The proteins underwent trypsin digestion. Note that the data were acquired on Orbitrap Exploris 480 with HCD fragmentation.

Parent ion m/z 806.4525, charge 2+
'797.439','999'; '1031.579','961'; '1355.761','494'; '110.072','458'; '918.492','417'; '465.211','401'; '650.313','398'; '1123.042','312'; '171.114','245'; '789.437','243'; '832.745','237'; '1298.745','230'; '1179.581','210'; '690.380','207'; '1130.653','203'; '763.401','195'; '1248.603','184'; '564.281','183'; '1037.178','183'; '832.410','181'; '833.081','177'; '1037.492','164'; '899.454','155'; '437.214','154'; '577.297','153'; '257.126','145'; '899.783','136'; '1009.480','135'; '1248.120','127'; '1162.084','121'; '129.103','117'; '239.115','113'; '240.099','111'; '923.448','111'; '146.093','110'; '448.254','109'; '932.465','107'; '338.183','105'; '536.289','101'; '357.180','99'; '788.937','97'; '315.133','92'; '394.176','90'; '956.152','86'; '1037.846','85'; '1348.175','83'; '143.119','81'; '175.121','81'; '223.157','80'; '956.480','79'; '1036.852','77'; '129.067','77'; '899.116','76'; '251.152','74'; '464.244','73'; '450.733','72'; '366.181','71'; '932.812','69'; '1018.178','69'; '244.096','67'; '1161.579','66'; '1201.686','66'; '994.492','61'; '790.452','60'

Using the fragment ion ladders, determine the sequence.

Precursor record: m/z 806.4525 | charge 2+ | neutral mass 1610.890 Da.

The y ladder begins at 19.018 (water plus a proton) and is read from the C-terminus:
y1 175.121: +156.103 = R
y ion 448.254: +273.133 = residues left unassigned
y ion 577.297: +129.043 = E
y ion 690.380: +113.083 = L/I
y ion 918.492: +228.112 = maybe D + L/I, or E + V, or M + P; order not shown
y ion 1031.579: +113.087 = L/I
y ion 1130.653: +99.074 = V
y ion 1201.686: +71.033 = A
y ion 1298.745: +97.059 = P
y ion 1355.761: +57.016 = G
Last y -> MH+ (whole peptide): 256.14 = maybe K + Q, or Q + Q; order not shown

The steps fix [256.14 Da]GPAVL[228.112 Da]LE[273.133 Da]R, where a mass stands for residues that they leave open. L stands for leucine or isoleucine, which have the same mass.

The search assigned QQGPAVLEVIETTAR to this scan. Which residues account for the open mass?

256.14 = QQ (calculated 256.117)
228.112 = EV (calculated 228.111)
273.133 = TTA (calculated 273.132)
The whole peptide comes to 1610.863 Da, against 1610.890 measured.

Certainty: 0.90
Ion assignments:
143.119: internal AV-CO
171.114: internal AV
175.121: y1
239.115: b2-H2O
240.099: b2-NH3
257.126: b2
394.176: b4-NH3
448.254: y4
465.211: b5-NH3
564.281: b6-NH3
577.297: y5
690.380: y6
797.439: parent-H2O++
918.492: y8
1031.579: y9
1130.653: y10
1201.686: y11
1298.745: y12
1355.761: y13